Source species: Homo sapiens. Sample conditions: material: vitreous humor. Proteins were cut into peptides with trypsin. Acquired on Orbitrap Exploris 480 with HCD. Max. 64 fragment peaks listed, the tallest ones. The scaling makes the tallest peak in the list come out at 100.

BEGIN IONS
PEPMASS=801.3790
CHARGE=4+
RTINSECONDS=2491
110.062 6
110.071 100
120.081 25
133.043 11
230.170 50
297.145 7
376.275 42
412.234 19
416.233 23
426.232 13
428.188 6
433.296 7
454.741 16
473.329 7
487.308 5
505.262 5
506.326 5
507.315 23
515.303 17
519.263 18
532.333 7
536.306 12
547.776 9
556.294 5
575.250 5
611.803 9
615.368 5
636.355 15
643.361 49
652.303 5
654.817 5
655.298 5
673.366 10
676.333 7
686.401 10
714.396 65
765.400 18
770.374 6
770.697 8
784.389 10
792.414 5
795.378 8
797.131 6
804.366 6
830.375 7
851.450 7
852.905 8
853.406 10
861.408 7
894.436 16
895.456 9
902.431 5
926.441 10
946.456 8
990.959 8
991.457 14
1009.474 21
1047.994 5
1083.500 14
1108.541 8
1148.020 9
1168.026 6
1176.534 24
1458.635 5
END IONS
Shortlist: unidentified
Precursor neutral mass: 3201.487 Da